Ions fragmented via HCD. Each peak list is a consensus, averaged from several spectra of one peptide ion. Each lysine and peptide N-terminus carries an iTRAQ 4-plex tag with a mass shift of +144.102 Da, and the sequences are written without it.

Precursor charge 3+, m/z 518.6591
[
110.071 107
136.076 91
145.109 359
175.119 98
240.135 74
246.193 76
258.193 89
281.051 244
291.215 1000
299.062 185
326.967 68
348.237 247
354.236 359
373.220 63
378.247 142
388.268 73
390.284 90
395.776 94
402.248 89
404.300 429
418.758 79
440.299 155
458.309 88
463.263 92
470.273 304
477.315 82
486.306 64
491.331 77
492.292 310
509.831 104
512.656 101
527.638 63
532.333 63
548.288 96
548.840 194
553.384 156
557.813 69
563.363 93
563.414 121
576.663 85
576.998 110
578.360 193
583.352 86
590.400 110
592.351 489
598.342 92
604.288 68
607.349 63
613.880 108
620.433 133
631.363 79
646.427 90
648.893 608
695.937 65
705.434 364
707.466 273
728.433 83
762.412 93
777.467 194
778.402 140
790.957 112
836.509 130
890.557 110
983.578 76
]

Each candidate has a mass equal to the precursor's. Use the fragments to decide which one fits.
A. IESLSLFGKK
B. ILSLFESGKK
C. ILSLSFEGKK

B = ILSLFESGKK.

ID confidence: very high, 99%
Fragment assignments: 291.215 [y1], 648.893 [y9²⁺], 592.351 [y8²⁺], 145.109 [tag ion], 354.236 [y4²⁺], 492.292 [y6²⁺], 707.466 [y4], 548.840 [y7²⁺], 553.384 [b4-H2O], 440.299 [b3-H2O], 620.433 [y3], 836.509 [y5], 563.414 [y2], 512.656 [p-H2O³⁺], 258.193 [b1], 458.309 [b3], 418.758 [y5²⁺], 983.578 [y6]